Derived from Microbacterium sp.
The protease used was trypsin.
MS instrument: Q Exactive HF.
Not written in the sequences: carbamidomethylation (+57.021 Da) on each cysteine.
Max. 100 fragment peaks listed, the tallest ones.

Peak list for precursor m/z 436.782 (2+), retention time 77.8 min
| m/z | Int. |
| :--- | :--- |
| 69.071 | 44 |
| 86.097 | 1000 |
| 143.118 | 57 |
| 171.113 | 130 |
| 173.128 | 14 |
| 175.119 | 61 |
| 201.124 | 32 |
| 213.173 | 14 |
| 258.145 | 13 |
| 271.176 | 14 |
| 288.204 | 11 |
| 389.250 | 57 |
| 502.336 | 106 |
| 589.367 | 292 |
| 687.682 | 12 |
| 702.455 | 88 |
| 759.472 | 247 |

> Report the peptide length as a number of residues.
The peptide has 8 residues.

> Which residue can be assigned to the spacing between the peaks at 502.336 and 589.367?
For a gap of 87.031, the match is serine (S), with residue mass 87.032.

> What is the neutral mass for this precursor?
Using (m/z − 1.00728) × 2, the mass is 871.549 Da.

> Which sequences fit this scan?
IGLSLTLR (confidence 0.99)

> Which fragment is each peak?
y1 = 175.119, y2 = 288.204, y3 = 389.250, y4 = 502.336, y5 = 589.367, y6 = 702.455, y7 = 759.472, b2 = 171.113, y2-NH3 = 271.176, a2 = 143.118, int LS-CO = 173.128, int LS = 201.124, int GLS = 258.145, immonium L/I = 86.097